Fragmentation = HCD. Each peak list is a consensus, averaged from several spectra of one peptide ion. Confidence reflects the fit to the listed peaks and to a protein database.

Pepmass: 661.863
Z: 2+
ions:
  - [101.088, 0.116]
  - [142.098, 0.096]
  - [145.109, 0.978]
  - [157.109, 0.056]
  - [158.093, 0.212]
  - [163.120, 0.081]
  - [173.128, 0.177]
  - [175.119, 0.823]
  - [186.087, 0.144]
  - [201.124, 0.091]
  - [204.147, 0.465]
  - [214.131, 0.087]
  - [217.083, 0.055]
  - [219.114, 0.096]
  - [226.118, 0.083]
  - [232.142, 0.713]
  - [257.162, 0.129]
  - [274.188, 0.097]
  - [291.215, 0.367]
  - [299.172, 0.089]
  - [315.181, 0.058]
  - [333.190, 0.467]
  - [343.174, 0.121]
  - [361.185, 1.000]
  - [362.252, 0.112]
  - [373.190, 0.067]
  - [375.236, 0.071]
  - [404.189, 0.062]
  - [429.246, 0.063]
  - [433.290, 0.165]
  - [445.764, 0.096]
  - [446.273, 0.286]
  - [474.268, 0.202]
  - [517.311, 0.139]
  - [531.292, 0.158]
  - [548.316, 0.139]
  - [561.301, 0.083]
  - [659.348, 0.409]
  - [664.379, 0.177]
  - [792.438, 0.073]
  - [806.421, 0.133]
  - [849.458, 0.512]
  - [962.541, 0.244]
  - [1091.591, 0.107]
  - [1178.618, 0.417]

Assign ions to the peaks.
y1+ +R (175.119), y2+ +V (274.188), y3+ +T (375.236), y4+ +A (446.273), y5+ +A (517.311), y6+ +F (664.379), y7+ +Q (792.438), y8+ +G (849.458), y9+ +I (962.541), y10+ +E (1091.591), b1+ +[+144.1021]-S (232.142), b2+ +E (361.185), b3+ +I (474.268), b4+ +G (531.292), b5+ +Q (659.348), b6+ +F (806.421), y1-H2O+ (157.109), y1-NH3+ (158.093), y2-NH3+ (257.162), y4-NH3+ (429.246), b2-H2O+ (343.174), a1+ (204.147), a2+ (333.190), int TV-CO (173.128), int GQ (186.087), int TV (201.124), int FA (219.114), int IGQ (299.172), int GQFA (404.189), tag ion (145.109)

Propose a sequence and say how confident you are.
  [+144.1021]-SEIGQFAATVR, probability 99%